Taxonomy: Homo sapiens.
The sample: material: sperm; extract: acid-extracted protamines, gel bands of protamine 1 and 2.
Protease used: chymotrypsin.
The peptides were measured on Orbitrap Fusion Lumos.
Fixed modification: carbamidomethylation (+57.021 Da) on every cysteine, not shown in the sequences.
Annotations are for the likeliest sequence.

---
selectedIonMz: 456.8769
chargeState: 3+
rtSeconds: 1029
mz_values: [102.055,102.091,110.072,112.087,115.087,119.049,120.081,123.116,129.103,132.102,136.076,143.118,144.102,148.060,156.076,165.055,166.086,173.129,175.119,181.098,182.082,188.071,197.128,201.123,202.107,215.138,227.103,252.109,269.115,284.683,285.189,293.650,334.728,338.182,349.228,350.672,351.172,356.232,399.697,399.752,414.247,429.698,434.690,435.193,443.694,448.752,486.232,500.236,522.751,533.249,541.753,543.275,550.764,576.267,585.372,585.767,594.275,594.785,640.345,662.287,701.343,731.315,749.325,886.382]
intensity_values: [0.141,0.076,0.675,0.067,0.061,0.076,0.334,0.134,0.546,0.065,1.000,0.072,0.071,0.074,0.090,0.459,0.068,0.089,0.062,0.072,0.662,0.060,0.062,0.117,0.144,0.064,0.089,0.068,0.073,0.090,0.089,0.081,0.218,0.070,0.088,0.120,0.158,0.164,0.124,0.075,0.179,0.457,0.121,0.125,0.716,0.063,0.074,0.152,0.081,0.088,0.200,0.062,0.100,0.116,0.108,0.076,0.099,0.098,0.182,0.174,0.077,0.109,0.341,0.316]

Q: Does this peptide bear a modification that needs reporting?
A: No, there is none to report.

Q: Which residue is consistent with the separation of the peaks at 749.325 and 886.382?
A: A difference of 137.057 is observed; it matches histidine (H), residue mass 137.059.

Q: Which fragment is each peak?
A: 182.082: y1, 269.115: y2, 533.249: b4, 662.287: b5, 749.325: b6, 886.382: b7, 443.694: b7++, 500.236: b8++, 550.764: b9++, 594.275: b10++, 731.315: b6-H2O, 434.690: b7-H2O++, 541.753: b9-H2O++, 585.767: b10-NH3++, 197.128: int. IT-H2O, 215.138: int. IT, 338.182: int. SHI, 102.055: imm. E, 110.072: imm. H, 112.087: imm. R-NH3, 120.081: imm. F, 136.076: imm. Y, 435.193: b7-H2O++ 13C

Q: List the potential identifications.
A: NRDFESHITSY, firm, 99%